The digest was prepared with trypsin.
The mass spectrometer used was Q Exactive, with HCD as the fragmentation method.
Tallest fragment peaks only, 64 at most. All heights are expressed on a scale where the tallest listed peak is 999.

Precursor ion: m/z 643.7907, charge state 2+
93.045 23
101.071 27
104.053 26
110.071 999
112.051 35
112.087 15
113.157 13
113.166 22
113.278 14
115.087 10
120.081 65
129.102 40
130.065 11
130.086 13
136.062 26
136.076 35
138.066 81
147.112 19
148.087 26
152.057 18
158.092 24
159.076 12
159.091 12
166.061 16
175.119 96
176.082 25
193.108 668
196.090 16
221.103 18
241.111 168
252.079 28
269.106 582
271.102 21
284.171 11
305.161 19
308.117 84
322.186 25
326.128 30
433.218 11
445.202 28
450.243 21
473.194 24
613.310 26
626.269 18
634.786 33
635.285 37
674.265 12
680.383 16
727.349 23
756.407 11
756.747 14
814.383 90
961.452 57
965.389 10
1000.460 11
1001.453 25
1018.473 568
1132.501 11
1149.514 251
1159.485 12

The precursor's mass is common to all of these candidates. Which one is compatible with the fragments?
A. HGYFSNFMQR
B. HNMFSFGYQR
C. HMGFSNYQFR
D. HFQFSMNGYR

C. How many b and y ions match? 2 for A, 2 for B, 14 for C and 2 for D.

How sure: very strong
Fragment annotation:
mz,ion
175.12,y1
322.19,y2
450.24,y3
613.31,y4
727.35,y5
814.38,y6
961.45,y7
1018.47,y8
1149.51,y9
269.11,b2
326.13,b3
473.19,b4
674.27,b6
965.39,b8
158.09,y1-NH3
305.16,y2-NH3
433.22,y3-NH3
1000.46,y8-H2O
1001.45,y8-NH3
1132.50,y9-NH3
308.12,b3-H2O
241.11,a2
445.20,a4
634.79,precursor-H2O(2+)
635.29,precursor-NH3(2+)
101.07,immonium Q
104.05,immonium M
110.07,immonium H
112.09,immonium R-NH3
120.08,immonium F
136.08,immonium Y